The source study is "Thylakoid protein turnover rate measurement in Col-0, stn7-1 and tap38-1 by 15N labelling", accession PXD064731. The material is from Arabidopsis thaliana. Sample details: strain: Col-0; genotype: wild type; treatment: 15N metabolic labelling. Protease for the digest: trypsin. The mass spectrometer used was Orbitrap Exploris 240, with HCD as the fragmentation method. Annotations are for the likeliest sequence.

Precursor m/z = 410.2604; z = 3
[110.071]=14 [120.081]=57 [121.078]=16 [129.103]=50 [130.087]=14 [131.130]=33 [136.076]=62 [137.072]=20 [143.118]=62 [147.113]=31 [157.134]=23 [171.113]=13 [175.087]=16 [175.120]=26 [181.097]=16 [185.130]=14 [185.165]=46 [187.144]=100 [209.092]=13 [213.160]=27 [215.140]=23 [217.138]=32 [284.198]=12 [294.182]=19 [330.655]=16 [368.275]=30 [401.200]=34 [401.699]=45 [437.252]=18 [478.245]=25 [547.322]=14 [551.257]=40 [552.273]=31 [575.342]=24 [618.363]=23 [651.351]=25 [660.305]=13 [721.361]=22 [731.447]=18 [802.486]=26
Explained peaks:
y1-H2O+ 129.103
y1-NH3+ 130.087
y1+ 147.113
a2+ 187.144
b2+ 215.140
internal VLA 284.198
y5+ 547.322
y6+ 618.363
y7+ 731.447
y8+ 802.486
Proposed sequence: TLVLALATGNKK
Confidence: very high
Modified residues: none; Precursor error: +3.5 ppm; Backbone bonds with an ion: 6 of 11; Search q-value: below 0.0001; Order taken from the database: T1-L2, V3-L4, T8-K11